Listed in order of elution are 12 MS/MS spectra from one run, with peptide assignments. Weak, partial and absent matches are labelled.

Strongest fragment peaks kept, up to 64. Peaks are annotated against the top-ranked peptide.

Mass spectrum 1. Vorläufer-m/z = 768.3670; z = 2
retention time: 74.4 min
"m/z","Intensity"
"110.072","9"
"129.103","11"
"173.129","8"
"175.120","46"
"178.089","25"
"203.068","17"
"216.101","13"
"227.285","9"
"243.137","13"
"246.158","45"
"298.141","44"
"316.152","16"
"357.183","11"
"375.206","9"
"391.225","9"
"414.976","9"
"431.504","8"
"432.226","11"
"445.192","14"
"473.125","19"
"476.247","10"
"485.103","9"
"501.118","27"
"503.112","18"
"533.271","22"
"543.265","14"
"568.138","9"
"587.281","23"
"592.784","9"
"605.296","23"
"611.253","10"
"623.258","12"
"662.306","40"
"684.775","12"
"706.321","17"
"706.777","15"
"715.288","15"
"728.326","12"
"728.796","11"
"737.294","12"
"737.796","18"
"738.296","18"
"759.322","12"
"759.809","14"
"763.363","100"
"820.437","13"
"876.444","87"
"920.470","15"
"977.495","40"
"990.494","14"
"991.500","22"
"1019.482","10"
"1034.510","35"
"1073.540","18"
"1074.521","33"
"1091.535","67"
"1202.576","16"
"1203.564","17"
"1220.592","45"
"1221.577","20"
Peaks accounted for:
- y6, 763.363
- y7, 876.444
- y9, 1091.535
- y1, 175.120
- y2, 246.158
- y10, 1220.592
- b3-H2O, 298.141
- y8, 977.495
- y9-NH3, 1074.521
- y4, 533.271
- b2, 203.068
- y10-NH3, 1203.564
- y10-H2O, 1202.576
- b3, 316.152
- b4, 445.192
- internal LE, 243.137
- internal NT, 216.101
- y3, 432.226
Sequence: DSLENTLTETE[+57.0215]AR
Match probability: 55%
Alternative assignments: DSLENTLTE[+57.0215]TEAR (15%)
The fragments leave the site open.

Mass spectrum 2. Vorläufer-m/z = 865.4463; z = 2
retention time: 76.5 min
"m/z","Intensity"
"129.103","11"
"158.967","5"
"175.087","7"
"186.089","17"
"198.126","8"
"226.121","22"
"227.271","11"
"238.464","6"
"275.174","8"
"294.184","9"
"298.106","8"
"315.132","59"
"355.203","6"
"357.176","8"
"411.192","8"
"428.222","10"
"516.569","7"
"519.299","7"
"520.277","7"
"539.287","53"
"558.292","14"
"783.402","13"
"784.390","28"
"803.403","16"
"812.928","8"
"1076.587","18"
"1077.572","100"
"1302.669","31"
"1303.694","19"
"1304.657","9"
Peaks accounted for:
- y11, 1077.572
- b3, 315.132
- y11++, 539.287
- y13, 1302.669
- y8, 784.390
- internal PQ, 226.121
- b2, 186.089
- y6, 558.292
- y1-H2O, 129.103
- b4, 428.222
- internal PPV, 294.184
- internal PQ-CO, 198.126
- b4-NH3, 411.192
- b3-NH3, 298.106
- y3, 275.174
- internal PPVPE, 520.277
- internal PQPPV, 519.299
Sequence: ANELPQPPVPEPAN[+0.9840]AGK
Match probability: 85%
Modified residues: deamidation on N14
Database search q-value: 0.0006

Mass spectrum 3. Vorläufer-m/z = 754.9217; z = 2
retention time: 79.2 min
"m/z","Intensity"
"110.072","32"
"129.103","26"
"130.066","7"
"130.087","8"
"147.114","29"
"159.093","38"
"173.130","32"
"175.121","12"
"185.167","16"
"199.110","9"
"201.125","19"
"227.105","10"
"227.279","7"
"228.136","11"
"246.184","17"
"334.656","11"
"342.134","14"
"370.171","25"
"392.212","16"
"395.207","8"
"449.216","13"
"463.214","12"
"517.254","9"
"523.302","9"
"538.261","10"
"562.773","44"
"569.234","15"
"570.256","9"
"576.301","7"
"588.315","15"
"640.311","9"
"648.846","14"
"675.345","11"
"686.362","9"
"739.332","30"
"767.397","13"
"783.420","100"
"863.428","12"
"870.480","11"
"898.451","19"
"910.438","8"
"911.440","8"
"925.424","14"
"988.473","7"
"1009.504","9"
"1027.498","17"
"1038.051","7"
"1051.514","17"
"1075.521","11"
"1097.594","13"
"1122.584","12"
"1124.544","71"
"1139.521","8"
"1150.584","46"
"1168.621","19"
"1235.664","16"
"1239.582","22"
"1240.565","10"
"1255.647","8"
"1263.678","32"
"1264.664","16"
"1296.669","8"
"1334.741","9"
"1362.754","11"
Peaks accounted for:
- y7, 783.420
- b11, 1150.584
- b12, 1263.678
- y1, 147.114
- y1-H2O, 129.103
- y11, 1168.621
- y2, 246.184
- b10, 1051.514
- a2, 185.167
- y7++, 392.212
- a12, 1235.664
- y12++, 648.846
- y10, 1097.594
- a11, 1122.584
- b8, 863.428
- b13, 1362.754
- a13, 1334.741
- y1-NH3, 130.087
- y12, 1296.669
- y11-NH3++, 576.301
Sequence: VLQANISDTSVIVK plus a sodium ion in place of a proton (+21.982 Da), site not determined
Match probability: 90%

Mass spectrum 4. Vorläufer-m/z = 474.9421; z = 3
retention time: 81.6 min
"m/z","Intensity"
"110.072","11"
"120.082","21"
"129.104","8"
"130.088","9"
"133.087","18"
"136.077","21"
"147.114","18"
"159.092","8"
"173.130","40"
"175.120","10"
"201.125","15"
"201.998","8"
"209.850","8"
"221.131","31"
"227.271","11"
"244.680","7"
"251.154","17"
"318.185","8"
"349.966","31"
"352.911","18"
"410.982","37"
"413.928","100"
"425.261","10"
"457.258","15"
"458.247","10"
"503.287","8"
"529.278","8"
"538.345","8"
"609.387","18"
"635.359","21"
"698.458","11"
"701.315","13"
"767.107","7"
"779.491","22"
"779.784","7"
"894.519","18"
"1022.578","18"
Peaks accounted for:
- a2, 173.130
- y7, 779.491
- y5, 609.387
- y9, 1022.578
- y8, 894.519
- b2, 201.125
- immonium H, 110.072
- y3, 425.261
- y1, 175.120
- y4, 538.345
- y9-NH3++, 503.287
Sequence: ISSLQDGLALHIR
Match probability: 99%
Modified residues: none
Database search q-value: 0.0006

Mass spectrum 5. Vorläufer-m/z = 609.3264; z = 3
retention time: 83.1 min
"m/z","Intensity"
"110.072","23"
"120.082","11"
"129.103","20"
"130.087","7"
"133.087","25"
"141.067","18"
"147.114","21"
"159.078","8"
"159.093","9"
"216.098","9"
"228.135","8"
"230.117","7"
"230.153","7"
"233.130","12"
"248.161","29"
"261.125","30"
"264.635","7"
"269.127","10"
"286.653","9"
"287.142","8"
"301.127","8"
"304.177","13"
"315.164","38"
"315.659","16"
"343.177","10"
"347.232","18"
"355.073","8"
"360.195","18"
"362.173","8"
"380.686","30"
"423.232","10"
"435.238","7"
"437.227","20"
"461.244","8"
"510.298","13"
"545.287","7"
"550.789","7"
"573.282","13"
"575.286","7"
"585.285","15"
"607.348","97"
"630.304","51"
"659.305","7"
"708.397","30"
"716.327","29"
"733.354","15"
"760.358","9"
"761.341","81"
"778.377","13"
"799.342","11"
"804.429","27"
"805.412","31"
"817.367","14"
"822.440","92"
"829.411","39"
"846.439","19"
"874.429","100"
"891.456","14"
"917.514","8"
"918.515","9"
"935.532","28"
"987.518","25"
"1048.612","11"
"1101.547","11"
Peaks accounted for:
- b8-NH3, 874.429
- y5, 607.348
- y7, 822.440
- b7-NH3, 761.341
- b6-NH3, 630.304
- b6-H2O++, 315.164
- y7-NH3, 805.412
- y6, 708.397
- b7-H2O++, 380.686
- internal PY, 261.125
- y2, 248.161
- y8, 935.532
- y7-H2O, 804.429
- b9-NH3, 987.518
- immonium H, 110.072
- y1, 147.114
- b8-H2O++, 437.227
- y1-H2O, 129.103
- y3, 347.232
- internal PYV, 360.195
- b6-NH3++, 315.659
- b8, 891.456
- b5-NH3, 573.282
- b7, 778.377
- y4, 510.298
- y5++, 304.177
- internal PY-CO, 233.130
- y9, 1048.612
- b10-NH3, 1101.547
- b5-H2O++, 286.653
- b7-H2O, 760.358
- internal NT, 216.098
- b5-NH3++, 287.142
- y8-H2O, 917.514
- internal TPYV, 461.244
- internal IN, 228.135
- internal TPY, 362.173
- b10-H2O++, 550.789
- y2-H2O, 230.153
- y1-NH3, 130.087
Sequence: QGPLH[+57.0215]GMLINTPYVTK
Match probability: 30%
Alternative assignments: [+57.0215]-QGPLHGMLINTPYVTK (10%)
The fragments leave the site open.

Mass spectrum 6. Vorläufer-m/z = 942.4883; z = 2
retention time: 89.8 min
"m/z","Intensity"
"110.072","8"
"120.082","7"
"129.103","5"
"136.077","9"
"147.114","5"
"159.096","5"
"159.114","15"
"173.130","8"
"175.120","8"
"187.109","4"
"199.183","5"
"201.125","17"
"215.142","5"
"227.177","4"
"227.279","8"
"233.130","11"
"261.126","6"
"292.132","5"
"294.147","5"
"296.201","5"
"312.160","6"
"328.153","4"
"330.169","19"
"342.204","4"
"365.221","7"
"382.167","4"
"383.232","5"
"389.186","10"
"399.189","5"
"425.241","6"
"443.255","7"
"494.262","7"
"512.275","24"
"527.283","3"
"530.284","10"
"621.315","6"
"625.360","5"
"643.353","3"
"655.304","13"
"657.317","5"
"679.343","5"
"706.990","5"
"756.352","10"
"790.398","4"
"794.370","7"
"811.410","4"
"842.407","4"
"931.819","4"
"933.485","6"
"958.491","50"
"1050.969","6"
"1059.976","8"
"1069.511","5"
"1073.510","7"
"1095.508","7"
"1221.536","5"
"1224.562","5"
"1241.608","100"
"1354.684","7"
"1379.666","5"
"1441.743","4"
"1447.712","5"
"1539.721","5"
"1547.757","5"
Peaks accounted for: none
Sequence: unidentified

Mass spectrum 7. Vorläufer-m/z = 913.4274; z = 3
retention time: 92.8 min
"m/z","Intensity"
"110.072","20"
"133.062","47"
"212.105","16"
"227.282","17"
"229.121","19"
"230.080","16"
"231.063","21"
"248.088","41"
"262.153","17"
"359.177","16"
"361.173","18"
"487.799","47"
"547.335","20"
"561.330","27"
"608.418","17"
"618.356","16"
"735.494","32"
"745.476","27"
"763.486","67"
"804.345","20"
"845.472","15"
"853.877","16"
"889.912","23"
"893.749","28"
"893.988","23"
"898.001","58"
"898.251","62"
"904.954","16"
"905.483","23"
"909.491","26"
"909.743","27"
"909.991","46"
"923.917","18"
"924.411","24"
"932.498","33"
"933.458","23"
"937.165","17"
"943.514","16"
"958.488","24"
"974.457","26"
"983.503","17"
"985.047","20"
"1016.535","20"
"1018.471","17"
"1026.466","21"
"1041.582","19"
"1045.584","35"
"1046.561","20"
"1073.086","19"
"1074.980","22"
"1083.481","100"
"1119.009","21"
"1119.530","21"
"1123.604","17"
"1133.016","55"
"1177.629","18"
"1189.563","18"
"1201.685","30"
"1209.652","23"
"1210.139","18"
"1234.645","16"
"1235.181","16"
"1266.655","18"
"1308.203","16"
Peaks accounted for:
- b20++, 1083.481
- b21++, 1133.016
- y1, 133.062
- y2, 248.088
- b17-NH3++, 924.411
- b20-NH3++, 1074.980
- y2-NH3, 231.063
- immonium H, 110.072
- b14++, 804.345
- b17-H2O++, 923.917
- b22++, 1189.563
- y3, 361.173
- y2-H2O, 230.080
- b15++, 853.877
Sequence: MSFSSNLNHYGMTHVASVSDVLLDN
Match probability: 90%
Modified residues: none
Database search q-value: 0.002

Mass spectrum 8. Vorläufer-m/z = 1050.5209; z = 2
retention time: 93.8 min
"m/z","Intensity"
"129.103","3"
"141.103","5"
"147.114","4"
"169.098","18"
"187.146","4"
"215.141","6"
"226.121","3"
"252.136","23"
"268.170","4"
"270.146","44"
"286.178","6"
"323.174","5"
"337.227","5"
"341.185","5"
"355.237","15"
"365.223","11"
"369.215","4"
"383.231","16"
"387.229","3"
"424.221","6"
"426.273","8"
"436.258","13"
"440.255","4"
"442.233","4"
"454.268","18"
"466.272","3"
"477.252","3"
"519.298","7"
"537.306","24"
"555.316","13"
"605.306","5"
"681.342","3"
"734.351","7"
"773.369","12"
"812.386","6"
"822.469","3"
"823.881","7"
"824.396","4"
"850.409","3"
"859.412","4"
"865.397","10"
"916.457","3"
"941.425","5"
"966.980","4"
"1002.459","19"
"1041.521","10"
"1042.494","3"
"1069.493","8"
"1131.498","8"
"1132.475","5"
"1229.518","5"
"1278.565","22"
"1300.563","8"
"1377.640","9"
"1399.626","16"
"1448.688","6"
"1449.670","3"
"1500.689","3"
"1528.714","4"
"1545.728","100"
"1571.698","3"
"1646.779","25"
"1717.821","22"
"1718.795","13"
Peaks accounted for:
- y13, 1545.728
- b3, 270.146
- y14, 1646.779
- b6-H2O, 537.306
- b3-H2O, 252.136
- y15, 1717.821
- y10, 1278.565
- y8, 1002.459
- b2, 169.098
- b5, 454.268
- b4, 383.231
- a4, 355.237
- b5-H2O, 436.258
- b6, 555.316
- y13++, 773.369
- b4-H2O, 365.223
- prec-H2O++, 1041.521
- y7, 865.397
- y11, 1377.640
- y9, 1131.498
- a5, 426.273
- y6, 734.351
- y14++, 823.881
- internal ATI, 286.178
- y12, 1448.688
- internal TI, 215.141
- internal ATPA, 341.185
- y5, 605.306
- a2, 141.103
- internal PAV, 268.170
- y15++, 859.412
- y13-NH3, 1528.714
- internal TI-CO, 187.146
- y1, 147.114
- internal TPAV, 369.215
- y1-H2O, 129.103
- y15-H2O++, 850.409
- y4, 477.252
- b9, 822.469
- internal TIAT, 387.229
- internal PAVFEH, 681.342
Sequence: PATIATPAVFEHMEQC[+57.0215]AVK
Match probability: 99%
Modified residues: carbamidomethylation on C16
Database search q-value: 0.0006

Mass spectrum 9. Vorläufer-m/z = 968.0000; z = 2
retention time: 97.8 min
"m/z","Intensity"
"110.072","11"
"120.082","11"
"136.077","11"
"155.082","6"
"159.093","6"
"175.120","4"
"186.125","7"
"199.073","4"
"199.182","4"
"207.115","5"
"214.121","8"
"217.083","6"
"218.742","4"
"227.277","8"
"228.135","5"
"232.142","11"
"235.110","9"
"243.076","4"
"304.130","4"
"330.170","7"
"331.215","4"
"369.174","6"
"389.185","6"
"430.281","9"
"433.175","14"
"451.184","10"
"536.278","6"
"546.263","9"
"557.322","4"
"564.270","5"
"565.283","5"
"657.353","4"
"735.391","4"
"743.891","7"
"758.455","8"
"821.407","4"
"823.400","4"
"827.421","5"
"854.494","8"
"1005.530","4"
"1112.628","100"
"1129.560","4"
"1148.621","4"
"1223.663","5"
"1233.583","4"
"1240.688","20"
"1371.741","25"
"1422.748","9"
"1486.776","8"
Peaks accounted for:
- y10, 1112.628
- y12, 1371.741
- y11, 1240.688
- b4-H2O, 433.175
- immonium F, 120.082
- y2, 232.142
- b4, 451.184
- b2, 235.110
- b5-H2O, 546.263
- y4, 430.281
- y7, 758.455
- internal SEI, 330.170
- internal SE, 217.083
- a5, 536.278
- immonium W, 159.093
- a2, 207.115
- b5, 564.270
- y11-NH3, 1223.663
- b3-H2O, 304.130
- y1, 175.120
- y3, 331.215
- internal SE-H2O, 199.073
Sequence: SFSEIMQPWAQTVVVGR
Match probability: 99%
Modified residues: none
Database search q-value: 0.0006

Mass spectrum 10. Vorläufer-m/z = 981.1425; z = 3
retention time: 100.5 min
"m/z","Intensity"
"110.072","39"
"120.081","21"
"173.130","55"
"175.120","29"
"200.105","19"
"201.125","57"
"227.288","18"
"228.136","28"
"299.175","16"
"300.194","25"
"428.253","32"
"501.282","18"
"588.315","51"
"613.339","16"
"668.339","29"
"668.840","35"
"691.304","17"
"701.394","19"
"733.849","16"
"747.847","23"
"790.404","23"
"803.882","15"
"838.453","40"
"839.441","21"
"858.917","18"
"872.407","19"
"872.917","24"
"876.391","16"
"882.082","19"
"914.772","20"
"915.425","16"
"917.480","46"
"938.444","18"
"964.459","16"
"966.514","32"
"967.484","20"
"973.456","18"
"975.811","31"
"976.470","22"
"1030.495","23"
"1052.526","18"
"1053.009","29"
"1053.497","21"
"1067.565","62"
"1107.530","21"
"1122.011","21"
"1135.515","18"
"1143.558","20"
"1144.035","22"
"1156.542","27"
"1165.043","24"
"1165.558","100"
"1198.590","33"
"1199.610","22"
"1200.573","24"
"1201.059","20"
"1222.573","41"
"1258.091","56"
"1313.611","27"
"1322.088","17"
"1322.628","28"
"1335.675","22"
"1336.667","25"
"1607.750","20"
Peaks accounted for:
- y9, 1067.565
- b2, 201.125
- a2, 173.130
- y5, 588.315
- y7, 838.453
- immonium H, 110.072
- y11++ M+1, 668.840
- y10, 1198.590
- b4, 428.253
- y8, 966.514
- y11++, 668.339
- y1, 175.120
- y20-NH3++, 1156.542
- y11 M+1, 1336.667
- b3, 300.194
- y20++, 1165.043
- y11, 1335.675
- b8, 839.441
- y19-H2O++, 1107.530
- y6, 701.394
- b16++, 872.407
- y4, 501.282
- b6, 613.339
- internal VQA, 299.175
Sequence: SLVQANPEVAMDSIIHMTQHISPTQR with a calcium ion in place of two protons (+37.947 Da) (unlocalised)
Match probability: 90%

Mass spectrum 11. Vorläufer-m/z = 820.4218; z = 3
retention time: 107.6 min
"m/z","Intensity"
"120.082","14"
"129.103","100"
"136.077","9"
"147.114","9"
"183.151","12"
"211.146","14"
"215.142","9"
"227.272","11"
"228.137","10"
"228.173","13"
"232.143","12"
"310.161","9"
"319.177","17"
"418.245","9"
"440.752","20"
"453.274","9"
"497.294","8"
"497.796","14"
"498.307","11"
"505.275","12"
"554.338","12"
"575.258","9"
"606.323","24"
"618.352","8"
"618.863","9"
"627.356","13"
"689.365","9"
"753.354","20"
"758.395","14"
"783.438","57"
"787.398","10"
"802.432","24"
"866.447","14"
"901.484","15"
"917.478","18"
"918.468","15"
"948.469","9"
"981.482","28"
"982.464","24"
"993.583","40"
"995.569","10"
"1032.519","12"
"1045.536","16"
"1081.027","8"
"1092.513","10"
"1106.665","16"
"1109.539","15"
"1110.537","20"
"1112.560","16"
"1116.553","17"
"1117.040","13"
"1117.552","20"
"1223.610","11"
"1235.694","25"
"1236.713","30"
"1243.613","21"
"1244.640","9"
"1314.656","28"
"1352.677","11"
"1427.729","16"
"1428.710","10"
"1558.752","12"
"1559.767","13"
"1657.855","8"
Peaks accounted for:
- y1-H2O, 129.103
- y9, 1314.656
- b16++, 981.482
- b8, 802.432
- y8, 1243.613
- y18++, 1116.553
- y7, 1112.560
- y10, 1427.729
- b9, 901.484
- y6, 758.395
- b2-NH3, 211.146
- b2, 228.173
- y11 M+1, 1559.767
- y5, 627.356
- b10, 1032.519
- y11, 1558.752
- y4, 498.307
- y19+++, 787.398
- y1, 147.114
- y17++, 1081.027
- y12, 1657.855
Sequence: VKAGDSLMVMIAMK[+226.0776]MEHTIK
Match probability: 90%
Modified residues: biotinylation on K14

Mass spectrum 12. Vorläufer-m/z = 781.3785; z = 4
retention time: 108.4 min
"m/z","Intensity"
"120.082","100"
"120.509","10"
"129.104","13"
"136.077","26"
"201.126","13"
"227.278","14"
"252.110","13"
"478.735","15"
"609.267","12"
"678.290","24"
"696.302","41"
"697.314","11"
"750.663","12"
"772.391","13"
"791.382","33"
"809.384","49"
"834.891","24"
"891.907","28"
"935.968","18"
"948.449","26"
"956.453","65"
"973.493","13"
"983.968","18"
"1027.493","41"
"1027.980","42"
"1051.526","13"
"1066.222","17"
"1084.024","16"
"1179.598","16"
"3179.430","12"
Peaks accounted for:
- immonium F, 120.082
- b8, 956.453
- b7, 809.384
- b18-NH3++, 1027.980
- y17++, 1027.493
- b6, 696.302
- b7-H2O, 791.382
- y14++, 891.907
- immonium Y, 136.077
- y15++, 948.449
- b6-H2O, 678.290
- y16++, 983.968
- y9, 1179.598
- y18++, 1084.024
- b8++, 478.735
- b2, 252.110
- y8, 1051.526
- y1-H2O, 129.104
- internal SI, 201.126
- b5, 609.267
Sequence: HNQ[+0.9840]VESIFLSAIDMYGHQFC[+57.0215]IENLQK
Match probability: 80%

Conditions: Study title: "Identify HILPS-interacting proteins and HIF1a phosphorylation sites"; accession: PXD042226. The sample material stems from Homo sapiens. Sample details: material: RNA pull-down eluate; treatment: bait: biotinylated antisense HILPS RNA (control). The digesting enzyme was trypsin. Spectra were acquired by HCD fragmentation; the instrument was Q Exactive.